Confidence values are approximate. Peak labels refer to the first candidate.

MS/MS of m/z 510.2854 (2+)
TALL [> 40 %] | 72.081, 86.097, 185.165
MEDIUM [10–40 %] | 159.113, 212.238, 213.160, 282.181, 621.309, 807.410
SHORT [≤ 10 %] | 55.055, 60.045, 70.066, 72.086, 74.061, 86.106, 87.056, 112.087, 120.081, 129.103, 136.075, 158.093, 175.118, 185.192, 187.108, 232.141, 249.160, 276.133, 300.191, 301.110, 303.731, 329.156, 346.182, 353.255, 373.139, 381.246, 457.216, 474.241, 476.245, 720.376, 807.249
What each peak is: 175.118 is y1+ +R, 232.141 is y2+ +G, 346.182 is y3+ +N, 474.241 is y4+ +Q, 621.309 is y5+ +F, 720.376 is y6+ +V, 807.410 is y7+ +S, 213.160 is b2+ +LV, 300.191 is b3+ +S, 158.093 is y1-NH3+, 329.156 is y3-NH3+, 457.216 is y4-NH3+, 282.181 is b3-H2O+, 381.246 is b4-H2O+, 185.165 is a2+, 159.113 is int(VS-CO), 187.108 is int(VS), 276.133 is int(FQ), 60.045 is imm S, 72.081 is imm V, 86.097 is imm L/I, 87.056 is imm N, 112.087 is imm R-NH3, 120.081 is imm F
Rank 1: LVSVFQNGR
Confidence: 99%
Competing matches: none
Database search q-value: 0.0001 | Protein match: Alanine--tRNA ligase (alaS, A0ABM9MYZ5) | Taxon: Fructobacillus tropaeoli

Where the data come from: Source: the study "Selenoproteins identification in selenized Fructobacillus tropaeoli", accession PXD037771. Species: Fructobacillus tropaeoli. Sample conditions: strain: CRL 2034; material: cell-free extract; medium: MRSf; time: 24 h growth; extract: size-exclusion chromatography selenium peak fraction, trypsin digest. Proteolytic enzyme: trypsin. The measurements used Q Exactive HF as the mass spectrometer and HCD for fragmentation.